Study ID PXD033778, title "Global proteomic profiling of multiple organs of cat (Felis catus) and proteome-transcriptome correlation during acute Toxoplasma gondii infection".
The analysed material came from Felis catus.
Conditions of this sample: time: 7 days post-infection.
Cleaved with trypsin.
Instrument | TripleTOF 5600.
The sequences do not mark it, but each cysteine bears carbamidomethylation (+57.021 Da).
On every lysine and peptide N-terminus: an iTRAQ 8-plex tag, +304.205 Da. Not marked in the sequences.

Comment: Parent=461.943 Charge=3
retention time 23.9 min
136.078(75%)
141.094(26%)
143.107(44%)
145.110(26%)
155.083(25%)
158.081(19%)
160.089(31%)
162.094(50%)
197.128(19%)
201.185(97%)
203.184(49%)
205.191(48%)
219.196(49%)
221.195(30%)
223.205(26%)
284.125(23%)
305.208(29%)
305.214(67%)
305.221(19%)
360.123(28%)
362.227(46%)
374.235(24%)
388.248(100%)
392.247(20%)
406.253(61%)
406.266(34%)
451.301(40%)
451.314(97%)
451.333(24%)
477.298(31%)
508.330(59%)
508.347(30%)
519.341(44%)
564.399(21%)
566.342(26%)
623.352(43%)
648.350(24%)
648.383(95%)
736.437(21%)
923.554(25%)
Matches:
#1 TIELDGK: 0.98
Calculated monoisotopic mass: 1382.8231 Da | Cleavages seen: 6 of 6 | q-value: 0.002 | Measured neutral mass: 1382.807 Da
Peaks accounted for:
136.078(75%) <unassigned>
141.094(26%) <unassigned>
143.107(44%) <unassigned>
145.110(26%) <unassigned>
155.083(25%) <unassigned>
158.081(19%) <unassigned>
160.089(31%) <unassigned>
162.094(50%) <unassigned>
197.128(19%) <unassigned>
201.185(97%) <unassigned>
203.184(49%) <unassigned>
205.191(48%) <unassigned>
219.196(49%) <unassigned>
221.195(30%) <unassigned>
223.205(26%) <unassigned>
284.125(23%) <unassigned>
305.208(29%) <unassigned>
305.214(67%) <unassigned>
305.221(19%) <unassigned>
360.123(28%) <unassigned>
362.227(46%) <unassigned>
374.235(24%) <unassigned>
388.248(100%) <unassigned>
392.247(20%) <unassigned>
406.253(61%) <unassigned>
406.266(34%) <b1>
451.301(40%) <unassigned>
451.314(97%) <y1>
451.333(24%) <unassigned>
477.298(31%) <unassigned>
508.330(59%) <unassigned>
508.347(30%) <y2>
519.341(44%) <b2>
564.399(21%) <unassigned>
566.342(26%) <unassigned>
623.352(43%) <y3>
648.350(24%) <unassigned>
648.383(95%) <b3>
736.437(21%) <y4>
923.554(25%) <unassigned>